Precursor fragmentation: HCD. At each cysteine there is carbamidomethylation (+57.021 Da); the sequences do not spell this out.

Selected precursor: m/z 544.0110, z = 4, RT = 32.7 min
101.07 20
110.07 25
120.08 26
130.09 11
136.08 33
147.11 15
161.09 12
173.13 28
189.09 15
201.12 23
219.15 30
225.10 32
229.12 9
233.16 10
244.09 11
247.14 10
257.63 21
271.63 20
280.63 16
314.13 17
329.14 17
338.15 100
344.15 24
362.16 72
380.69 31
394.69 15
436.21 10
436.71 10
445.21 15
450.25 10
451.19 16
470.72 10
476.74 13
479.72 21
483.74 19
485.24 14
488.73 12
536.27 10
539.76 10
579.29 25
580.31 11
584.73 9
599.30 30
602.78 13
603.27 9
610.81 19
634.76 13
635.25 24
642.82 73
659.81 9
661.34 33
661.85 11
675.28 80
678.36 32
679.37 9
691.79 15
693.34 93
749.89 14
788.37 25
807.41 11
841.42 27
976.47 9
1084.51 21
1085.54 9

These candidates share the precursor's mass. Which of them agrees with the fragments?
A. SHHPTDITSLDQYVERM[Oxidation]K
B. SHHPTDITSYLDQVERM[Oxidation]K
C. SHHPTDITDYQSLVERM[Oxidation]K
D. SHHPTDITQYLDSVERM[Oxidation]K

Choice A, SHHPTDITSLDQYVERM[Oxidation]K. Matched b and y ions stand at 21 for A, 18 for B, 17 for C and 16 for D.

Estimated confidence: 0.99
Identified fragments:
b6++ 338.15
y11++ 693.34
b6 675.28
y10++ 642.82
b3 362.16
y5-NH3 661.34
imm Y 136.08
b2 225.10
y5 678.36
y9++ 599.30
internal SL-CO 173.13
y6 841.42
y4 579.29
b7 788.37
imm H 110.07
b3-H2O 344.15
internal SL 201.12
b9-H2O++ 479.72
y8 1084.51
b5-H2O++ 271.63
imm Q 101.07
internal PTD 314.13
b6-H2O++ 329.14
b5++ 280.63
internal HPTD 451.19
y1 147.11
b8++ 445.21
b7++ 394.69
internal TS 189.09
y7++ 485.24
y12++ 749.89
y7-NH3++ 476.74
b11++ 602.78
b9++ 488.73
internal TS-CO 161.09
y1-NH3 130.09
internal DQ 244.09
b8-H2O++ isotope 436.71
y3 450.25
b8-H2O++ 436.21
internal DI 229.12